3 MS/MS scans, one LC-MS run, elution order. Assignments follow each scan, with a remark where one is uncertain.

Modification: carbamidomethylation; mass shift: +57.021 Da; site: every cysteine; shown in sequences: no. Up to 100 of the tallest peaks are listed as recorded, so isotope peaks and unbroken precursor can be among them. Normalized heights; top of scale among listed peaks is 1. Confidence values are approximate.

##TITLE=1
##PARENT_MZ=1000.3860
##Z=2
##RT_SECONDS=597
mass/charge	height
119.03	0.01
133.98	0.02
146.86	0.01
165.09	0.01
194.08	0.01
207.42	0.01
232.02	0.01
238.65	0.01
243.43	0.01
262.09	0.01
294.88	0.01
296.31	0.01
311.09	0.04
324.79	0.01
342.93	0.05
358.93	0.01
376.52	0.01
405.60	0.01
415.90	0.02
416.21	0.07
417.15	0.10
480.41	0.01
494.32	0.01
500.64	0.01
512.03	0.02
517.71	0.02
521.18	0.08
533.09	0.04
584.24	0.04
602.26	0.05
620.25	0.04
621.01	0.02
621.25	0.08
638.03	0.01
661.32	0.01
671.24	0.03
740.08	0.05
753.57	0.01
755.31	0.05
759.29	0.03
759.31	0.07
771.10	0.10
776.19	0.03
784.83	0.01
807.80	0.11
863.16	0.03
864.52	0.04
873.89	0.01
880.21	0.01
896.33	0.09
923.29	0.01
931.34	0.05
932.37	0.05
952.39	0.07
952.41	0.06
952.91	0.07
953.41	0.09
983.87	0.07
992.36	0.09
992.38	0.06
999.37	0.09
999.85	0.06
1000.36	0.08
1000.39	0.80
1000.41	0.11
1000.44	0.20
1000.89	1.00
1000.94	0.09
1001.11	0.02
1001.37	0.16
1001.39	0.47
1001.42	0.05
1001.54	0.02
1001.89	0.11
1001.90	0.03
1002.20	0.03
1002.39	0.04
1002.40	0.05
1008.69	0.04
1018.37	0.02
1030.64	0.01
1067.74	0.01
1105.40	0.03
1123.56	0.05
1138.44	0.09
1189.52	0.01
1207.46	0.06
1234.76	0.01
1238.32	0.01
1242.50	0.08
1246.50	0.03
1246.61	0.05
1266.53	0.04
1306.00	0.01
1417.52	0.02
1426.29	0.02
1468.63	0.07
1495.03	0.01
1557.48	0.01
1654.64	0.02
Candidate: DSGSSSVSSTSSSSSSS(ph)PGDK
Posterior probability: 60%
Could also be: DSGSSSVSSTSSSSSS(ph)SPGDK (10%); DSGSSSVSSTSSSSS(ph)SSPGDK (10%); something unlisted (20%)
Too few site-determining ions to place the modification firmly.
Matched peaks (best match): 416.21 (y4) | 931.34 (y9) | 1018.37 (y10) | 1105.40 (y11) | 521.18 (b6) | 620.25 (b7) | 1468.63 (y16-98) | 1138.44 (b13-18) | 1000.39 (parent^2) | 1000.89 (parent^2+i)

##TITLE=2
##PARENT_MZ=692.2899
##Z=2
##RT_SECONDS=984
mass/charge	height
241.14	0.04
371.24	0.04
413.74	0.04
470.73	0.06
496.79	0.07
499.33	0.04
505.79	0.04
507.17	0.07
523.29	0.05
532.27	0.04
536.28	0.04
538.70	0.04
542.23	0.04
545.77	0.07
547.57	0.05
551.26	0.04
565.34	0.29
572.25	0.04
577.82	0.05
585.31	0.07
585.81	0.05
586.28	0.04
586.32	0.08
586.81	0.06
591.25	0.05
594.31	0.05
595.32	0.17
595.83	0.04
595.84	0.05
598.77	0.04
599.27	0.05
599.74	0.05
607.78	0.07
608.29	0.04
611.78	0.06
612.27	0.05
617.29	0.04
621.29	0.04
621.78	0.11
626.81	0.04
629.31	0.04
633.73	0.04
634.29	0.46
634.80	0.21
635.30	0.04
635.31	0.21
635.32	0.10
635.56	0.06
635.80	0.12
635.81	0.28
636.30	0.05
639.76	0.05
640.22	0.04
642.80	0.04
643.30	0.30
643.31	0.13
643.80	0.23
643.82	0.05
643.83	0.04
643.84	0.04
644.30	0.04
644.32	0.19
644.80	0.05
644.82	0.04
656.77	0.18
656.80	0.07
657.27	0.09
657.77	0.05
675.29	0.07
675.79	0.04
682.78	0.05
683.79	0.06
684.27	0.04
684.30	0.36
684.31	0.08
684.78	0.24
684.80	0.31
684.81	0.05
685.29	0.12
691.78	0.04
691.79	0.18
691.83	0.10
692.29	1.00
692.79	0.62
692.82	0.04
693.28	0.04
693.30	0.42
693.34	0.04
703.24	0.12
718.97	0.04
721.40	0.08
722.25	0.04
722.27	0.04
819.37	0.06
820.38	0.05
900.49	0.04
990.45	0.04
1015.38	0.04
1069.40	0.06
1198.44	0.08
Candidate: APQTS(ph)SS(ph)PPPVR
Posterior probability: 30%
Could also be: APQTS(ph)S(ph)SPPPVR (30%); APQT(ph)SSS(ph)PPPVR (15%); APQT(ph)SS(ph)SPPPVR (15%)
Too few site-determining ions to place the modification firmly.
Matched peaks (best match): 371.24 (y3) | 565.34 (y5) | 819.37 (y7) | 656.77 (y11^2) | 721.40 (y7-98) | 1069.40 (y9-18) | 1198.44 (y10-17) | 607.78 (y11-98^2) | 643.30 (parent-98^2) | 692.29 (parent^2) | 643.80 (parent-98^2+i) | 657.27 (y11^2+i) | 657.77 (y11^2+2i) | 692.79 (parent^2+i) | 820.38 (y7+i)

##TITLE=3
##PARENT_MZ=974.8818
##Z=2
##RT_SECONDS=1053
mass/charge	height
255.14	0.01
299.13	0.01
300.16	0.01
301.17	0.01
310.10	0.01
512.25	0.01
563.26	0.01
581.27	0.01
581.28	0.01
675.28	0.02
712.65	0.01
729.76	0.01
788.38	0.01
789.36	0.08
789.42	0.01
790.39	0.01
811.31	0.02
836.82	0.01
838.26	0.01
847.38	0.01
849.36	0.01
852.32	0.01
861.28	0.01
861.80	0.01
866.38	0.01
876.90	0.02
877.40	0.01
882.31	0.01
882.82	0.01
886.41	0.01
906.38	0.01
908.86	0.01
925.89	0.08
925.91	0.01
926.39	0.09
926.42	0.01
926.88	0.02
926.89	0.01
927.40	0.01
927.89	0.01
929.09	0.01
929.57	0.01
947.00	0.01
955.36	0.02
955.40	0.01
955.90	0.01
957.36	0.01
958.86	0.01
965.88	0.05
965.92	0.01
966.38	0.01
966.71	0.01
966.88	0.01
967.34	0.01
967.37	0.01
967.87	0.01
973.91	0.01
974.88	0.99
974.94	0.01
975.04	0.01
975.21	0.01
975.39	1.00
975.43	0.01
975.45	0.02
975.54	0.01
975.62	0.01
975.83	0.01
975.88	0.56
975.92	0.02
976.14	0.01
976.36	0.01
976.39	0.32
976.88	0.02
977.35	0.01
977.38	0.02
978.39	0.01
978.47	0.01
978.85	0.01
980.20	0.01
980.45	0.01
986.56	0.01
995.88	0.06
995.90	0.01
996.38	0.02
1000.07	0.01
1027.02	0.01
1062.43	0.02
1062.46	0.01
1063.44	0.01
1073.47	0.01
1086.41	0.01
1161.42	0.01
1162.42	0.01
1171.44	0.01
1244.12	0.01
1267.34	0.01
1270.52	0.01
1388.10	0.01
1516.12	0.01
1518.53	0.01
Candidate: KGNPDS(ph)VSNT(ph)PEMEQR
Posterior probability: 65%
Could also be: KGNPDS(ph)VS(ph)NTPEMEQR (25%)
Too few site-determining ions to place the modification firmly.
Matched peaks (best match): 563.26 (y4) | 789.36 (y6) | 1171.44 (y9) | 1270.52 (y10) | 882.31 (y14^2) | 300.16 (b3) | 512.25 (b5) | 675.28 (y5-17) | 1073.47 (y9-98) | 581.27 (b6-98) | 1062.43 (b10-98) | 925.89 (parent-98^2) | 965.88 (parent-18^2) | 974.88 (parent^2) | 882.82 (y14^2+i) | 926.39 (parent-98^2+i) | 926.89 (parent-98^2+2i) | 927.40 (parent-98^2+3i) | 966.38 (parent-18^2+i) | 1063.44 (b10-98+i)

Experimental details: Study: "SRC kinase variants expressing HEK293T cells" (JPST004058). Species of origin: Homo sapiens. Conditions of this sample: strain: HEK293T; material: cell lysate; extract: TiO2 phosphopeptide enrichment. Proteins were proteolysed with trypsin.